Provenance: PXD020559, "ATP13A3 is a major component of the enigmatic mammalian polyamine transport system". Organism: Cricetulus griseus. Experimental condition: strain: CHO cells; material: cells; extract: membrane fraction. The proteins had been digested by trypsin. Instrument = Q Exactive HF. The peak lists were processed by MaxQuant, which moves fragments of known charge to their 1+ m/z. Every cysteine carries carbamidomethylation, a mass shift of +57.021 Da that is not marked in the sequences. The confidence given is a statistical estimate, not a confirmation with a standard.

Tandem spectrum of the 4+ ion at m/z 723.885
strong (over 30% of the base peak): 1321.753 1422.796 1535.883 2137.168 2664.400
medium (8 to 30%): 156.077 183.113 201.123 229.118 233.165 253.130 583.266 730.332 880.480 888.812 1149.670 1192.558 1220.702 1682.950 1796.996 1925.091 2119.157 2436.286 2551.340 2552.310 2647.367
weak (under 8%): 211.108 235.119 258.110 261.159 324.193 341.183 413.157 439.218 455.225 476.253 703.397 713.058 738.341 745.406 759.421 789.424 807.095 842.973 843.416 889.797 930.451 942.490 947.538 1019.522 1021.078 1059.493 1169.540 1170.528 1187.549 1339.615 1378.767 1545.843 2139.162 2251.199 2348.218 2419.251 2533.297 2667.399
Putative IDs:
#1 EVLDANNPDKNFLTTAIRPHGIFGPR (almost certain, 99%)
Elemental formula: C129H202N38O38 | Observed mass: 2891.511 Da | Residues the ladder does not order: E1-V2, A5-N6, P8-D9, I17-R18, P19-R26
Peak annotations:
m/z 201.123: a2
m/z 211.108: b2-H2O
m/z 229.118: b2
m/z 233.165: internal-FL-CO
m/z 235.119: internal-PH
m/z 261.159: internal-FL
m/z 324.193: b3-H2O
m/z 341.183: internal-PDK
m/z 439.218: b4-H2O
m/z 455.225: internal-NPDK
m/z 476.253: internal-NFLT
m/z 703.397: y13-NH3++
m/z 713.058: y19+++
m/z 738.341: b7-H2O
m/z 880.480: y8
m/z 888.812: y24+++
m/z 1149.670: y10
m/z 1192.558: b11-H2O
m/z 1220.702: y11
m/z 1321.753: y12
m/z 1339.615: b12-H2O
m/z 1422.796: y13
m/z 1535.883: y14
m/z 1682.950: y15
m/z 1796.996: y16
m/z 1925.091: y17
m/z 2119.157: y19-H2O
m/z 2137.168: y19
m/z 2251.199: y20
m/z 2348.218: y21-NH3
m/z 2419.251: y22-NH3
m/z 2436.286: y22
m/z 2533.297: y23-H2O
m/z 2551.340: y23
m/z 2647.367: y24-NH3
m/z 2664.400: y24